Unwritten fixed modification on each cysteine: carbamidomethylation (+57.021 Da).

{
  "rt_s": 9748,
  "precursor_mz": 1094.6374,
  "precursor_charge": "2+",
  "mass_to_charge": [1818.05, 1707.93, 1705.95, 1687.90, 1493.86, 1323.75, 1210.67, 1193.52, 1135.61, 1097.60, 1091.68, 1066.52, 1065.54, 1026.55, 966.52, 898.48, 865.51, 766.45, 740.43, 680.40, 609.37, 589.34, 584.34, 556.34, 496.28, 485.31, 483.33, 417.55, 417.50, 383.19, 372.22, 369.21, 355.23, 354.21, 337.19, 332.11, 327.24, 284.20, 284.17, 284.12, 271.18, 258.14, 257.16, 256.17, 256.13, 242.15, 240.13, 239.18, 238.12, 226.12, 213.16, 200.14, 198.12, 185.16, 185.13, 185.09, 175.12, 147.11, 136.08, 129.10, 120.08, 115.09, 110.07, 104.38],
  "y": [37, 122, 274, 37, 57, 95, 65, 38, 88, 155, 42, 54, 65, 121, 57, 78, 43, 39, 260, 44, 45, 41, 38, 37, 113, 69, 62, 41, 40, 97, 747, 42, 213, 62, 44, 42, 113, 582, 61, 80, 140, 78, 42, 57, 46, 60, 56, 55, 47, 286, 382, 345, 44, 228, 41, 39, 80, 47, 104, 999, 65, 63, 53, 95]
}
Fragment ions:
147.11 y1
372.22 y3
485.31 y4
556.34 y5
740.43 y7
898.48 y9
1026.55 y11
1097.60 y12
1210.67 y13
1323.75 y14
1493.86 y16
1705.95 y18
213.16 b2
284.20 b3
355.23 b4
483.33 b5
766.45 b8
865.51 b9
1091.68 b11
129.10 y1-H2O
257.16 y2-H2O
258.14 y2-NH3
354.21 y3-H2O
185.16 a2
327.24 a4
185.09 internal PS
185.13 internal IA
198.12 internal PQ-CO
200.14 internal AK
226.12 internal PQ
238.12 internal GTP-H2O
242.15 internal IAG
256.13 internal GTP
256.17 internal IAA
271.18 internal AAK
284.12 internal PDA
369.21 internal PSAL
383.19 internal PDAV
496.28 internal PDAVL
Call: VIAAKPDAVLIAGAGTPSALPQK
How sure: 0.99
Competing matches: n/a
PTMs: none | Elemental formula: C99H170N26O29 | Calculated mass: 2187.2627 Da | Precursor error: -1.1 ppm | Share of listed intensity explained: 81% | Backbone bonds with an ion: 16 of 22 | Protein's organism: Bordetella bronchiseptica | Measured neutral mass: 2187.260 Da | Residues whose order the peaks leave open: V1-I2, P6-D7, G13-A14, G15-T16, P17-S18, P21-Q22

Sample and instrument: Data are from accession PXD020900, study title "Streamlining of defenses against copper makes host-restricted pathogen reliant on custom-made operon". The biological material was derived from Bordetella bronchiseptica. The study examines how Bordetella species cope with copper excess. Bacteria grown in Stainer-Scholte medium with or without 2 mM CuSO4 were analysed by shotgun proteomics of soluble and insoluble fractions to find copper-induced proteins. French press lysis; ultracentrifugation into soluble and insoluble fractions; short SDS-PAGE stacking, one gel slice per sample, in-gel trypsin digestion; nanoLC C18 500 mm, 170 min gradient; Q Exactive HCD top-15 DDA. Recorded for this sample: material: cells; medium: Stainer-Scholte medium. Proteins were cut into peptides with trypsin. The experiment used Q Exactive as its mass spectrometer.